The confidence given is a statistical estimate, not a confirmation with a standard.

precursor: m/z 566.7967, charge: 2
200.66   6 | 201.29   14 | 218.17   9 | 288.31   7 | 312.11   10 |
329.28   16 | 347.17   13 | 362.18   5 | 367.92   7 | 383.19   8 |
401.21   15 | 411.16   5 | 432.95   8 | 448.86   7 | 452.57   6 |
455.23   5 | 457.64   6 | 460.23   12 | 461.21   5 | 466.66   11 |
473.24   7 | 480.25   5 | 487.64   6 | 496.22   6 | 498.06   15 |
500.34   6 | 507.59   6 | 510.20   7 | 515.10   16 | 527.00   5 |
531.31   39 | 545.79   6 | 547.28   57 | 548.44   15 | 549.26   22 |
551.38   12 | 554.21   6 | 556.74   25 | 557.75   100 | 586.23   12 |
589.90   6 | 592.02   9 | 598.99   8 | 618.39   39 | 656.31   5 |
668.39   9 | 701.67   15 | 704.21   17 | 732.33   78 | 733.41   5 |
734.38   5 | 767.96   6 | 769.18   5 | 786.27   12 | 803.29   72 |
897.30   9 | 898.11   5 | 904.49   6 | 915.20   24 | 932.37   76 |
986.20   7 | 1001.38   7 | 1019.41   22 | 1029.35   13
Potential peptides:
#1 LSEANASLEAK | 0.99
Modified residues: none; Elemental formula: C47H81N13O19; Error: +1.5 ppm; Share of listed intensity explained: 63%; Bonds covered: 9 of 10; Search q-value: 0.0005; From protein: Os05g0168800 protein (Os05g0168800, Q0DKF2); Neutral mass: 1131.579 Da
Marked peaks: {"y2": 218.17, "y3": 347.17, "y4": 460.23, "y5": 547.28, "y6": 618.39, "y7": 732.33, "y8": 803.29, "y9": 932.37, "y9^2+": 466.66, "y10": 1019.41, "y10^2+": 510.20, "b4": 401.21, "b5": 515.10, "b6": 586.23, "b8": 786.27, "y10-H2O": 1001.38, "b3-H2O": 312.11, "b4-H2O": 383.19, "b5-NH3": 498.06, "b7-NH3": 656.31, "b9-H2O": 897.30, "prec-H2O^2+": 557.75, "y4 iso1": 461.21, "y5 iso1": 548.44, "y7 iso1": 733.41, "b9-H2O iso1": 898.11}

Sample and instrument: Taxon: Oryza sativa. Recorded for this sample: material: undifferentiated cultured cells; extract: tryptic digest; fraction: SCX fraction 2. Protease for the digest: trypsin. Instrument for these spectra: LTQ Orbitrap. Low-resolution MS/MS; allow 0.5 m/z on fragment masses.